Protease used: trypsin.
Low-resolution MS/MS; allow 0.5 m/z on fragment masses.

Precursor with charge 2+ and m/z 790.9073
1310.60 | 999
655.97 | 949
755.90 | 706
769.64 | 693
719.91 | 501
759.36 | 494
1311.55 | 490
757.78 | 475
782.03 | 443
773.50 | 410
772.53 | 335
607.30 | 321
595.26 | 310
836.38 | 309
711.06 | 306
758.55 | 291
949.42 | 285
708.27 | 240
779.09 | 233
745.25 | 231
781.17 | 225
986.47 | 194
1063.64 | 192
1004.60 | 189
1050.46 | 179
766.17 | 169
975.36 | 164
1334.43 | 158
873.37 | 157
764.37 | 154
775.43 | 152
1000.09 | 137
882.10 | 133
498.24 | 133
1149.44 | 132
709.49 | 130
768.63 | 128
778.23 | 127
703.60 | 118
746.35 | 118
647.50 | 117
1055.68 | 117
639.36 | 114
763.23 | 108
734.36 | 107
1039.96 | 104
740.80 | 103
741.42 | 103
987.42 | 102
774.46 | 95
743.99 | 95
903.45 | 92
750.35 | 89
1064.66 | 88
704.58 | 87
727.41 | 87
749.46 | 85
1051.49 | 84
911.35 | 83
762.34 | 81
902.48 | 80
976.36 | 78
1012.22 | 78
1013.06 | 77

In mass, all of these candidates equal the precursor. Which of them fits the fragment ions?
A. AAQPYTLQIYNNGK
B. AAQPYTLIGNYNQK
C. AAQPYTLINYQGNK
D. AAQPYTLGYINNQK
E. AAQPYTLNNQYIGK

Answer: A
A count of matched b and y ions gives 13 for A, 8 for B, 8 for C, 9 for D and 8 for E.

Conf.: 0.99
Annotation:
595.26,y5
708.27,y6
836.38,y7
949.42,y8
1050.46,y9
607.30,y10^2+
1310.60,y11
655.97,y11^2+
719.91,y12^2+
745.25,b7
873.37,b8
986.47,b9
1149.44,b10
782.03,precursor-18^2+
746.35,b7 13C
987.42,b9 13C
1051.49,y9 13C
1311.55,y11 13C